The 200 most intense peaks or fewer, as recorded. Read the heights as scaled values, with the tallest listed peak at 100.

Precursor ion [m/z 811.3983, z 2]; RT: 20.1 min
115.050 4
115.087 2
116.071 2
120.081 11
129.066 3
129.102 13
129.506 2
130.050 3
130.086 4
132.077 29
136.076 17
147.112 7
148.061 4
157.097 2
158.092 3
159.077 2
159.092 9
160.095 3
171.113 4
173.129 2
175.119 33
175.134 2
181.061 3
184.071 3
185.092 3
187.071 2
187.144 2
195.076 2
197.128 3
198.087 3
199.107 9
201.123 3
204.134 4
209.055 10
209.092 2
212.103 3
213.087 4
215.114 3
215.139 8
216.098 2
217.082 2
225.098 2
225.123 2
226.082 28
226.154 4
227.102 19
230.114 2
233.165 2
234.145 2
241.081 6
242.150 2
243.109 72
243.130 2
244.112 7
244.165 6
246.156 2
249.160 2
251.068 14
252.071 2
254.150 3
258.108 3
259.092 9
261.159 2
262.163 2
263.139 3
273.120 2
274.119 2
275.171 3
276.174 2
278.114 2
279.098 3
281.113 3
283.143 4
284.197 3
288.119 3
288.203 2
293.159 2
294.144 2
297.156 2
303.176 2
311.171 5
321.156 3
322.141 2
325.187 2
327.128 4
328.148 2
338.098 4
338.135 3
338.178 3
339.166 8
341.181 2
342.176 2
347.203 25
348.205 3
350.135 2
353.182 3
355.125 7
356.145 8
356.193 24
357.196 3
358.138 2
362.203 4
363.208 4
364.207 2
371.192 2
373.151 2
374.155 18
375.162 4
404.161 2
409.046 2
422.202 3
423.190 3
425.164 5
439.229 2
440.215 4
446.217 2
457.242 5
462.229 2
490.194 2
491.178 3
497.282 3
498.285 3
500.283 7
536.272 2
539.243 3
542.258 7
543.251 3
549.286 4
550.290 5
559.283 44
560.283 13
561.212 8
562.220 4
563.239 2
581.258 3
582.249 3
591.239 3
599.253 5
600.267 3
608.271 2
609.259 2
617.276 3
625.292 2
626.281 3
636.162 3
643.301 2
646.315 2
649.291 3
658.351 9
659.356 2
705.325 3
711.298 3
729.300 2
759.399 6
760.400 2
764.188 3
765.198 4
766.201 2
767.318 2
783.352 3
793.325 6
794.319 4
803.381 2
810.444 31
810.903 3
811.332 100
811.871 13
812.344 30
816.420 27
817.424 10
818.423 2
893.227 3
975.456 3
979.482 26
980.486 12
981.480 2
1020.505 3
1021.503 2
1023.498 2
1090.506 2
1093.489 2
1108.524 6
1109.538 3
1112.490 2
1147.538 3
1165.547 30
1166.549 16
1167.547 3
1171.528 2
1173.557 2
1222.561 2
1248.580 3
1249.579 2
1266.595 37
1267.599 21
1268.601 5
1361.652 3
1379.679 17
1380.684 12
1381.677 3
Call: NQLTGEYGTVPDTAR - 0.99
Modified residues: none
Calculated monoisotopic mass: 1620.7744 Da
Precursor mass error: +4.7 ppm
Backbone bonds with an ion: 13 of 14
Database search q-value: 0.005
Measured neutral mass: 1620.782 Da
Order not shown by the fragments: N1-Q2
Assignments: 175.119 y1, 246.156 y2, 347.203 y3, 462.229 y4, 559.283 y5, 658.351 y6, 759.399 y7, 816.420 y8, 979.482 y9, 1108.524 y10, 1165.547 y11, 1266.595 y12, 1379.679 y13, 243.109 b2, 356.193 b3, 457.242 b4, 643.301 b6, 158.092 y1-NH3, 542.258 y5-NH3, 1090.506 y10-H2O, 1147.538 y11-H2O, 1248.580 y12-H2O, 225.098 b2-H2O, 226.082 b2-NH3, 338.178 b3-H2O, 339.166 b3-NH3, 439.229 b4-H2O, 440.215 b4-NH3, 625.292 b6-H2O, 626.281 b6-NH3, 215.114 a2, 159.077 internal-TG, 173.129 internal-TV-CO, 185.092 internal-PD-CO, 187.071 internal-GE, 187.144 internal-LT-CO, 197.128 internal-VP, 201.123 internal-TV, 213.087 internal-PD, 215.139 internal-LT, 217.082 internal-DT, 242.150 internal-QL, 288.119 internal-TGE, 322.141 internal-YGT, 350.135 internal-GEY, 136.076 imm. Y, 244.112 b2 iso1, 348.205 y3 iso1, 357.196 b3 iso1, 560.283 y5 iso1, 659.356 y6 iso1, 760.400 y7 iso1, 817.424 y8 iso1, 818.423 y8 iso2, 980.486 y9 iso1, 1166.549 y11 iso1, 1167.547 y11 iso2, 1249.579 y12-H2O iso1, 1267.599 y12 iso1, 1268.601 y12 iso2, 1380.684 y13 iso1, 1381.677 y13 iso2

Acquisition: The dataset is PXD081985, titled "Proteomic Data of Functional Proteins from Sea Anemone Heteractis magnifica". Recorded for this sample: organism: Heteractis magnifica; material: tentacle tissue. Proteolysis was carried out with trypsin. Instrument: Q Exactive, HCD.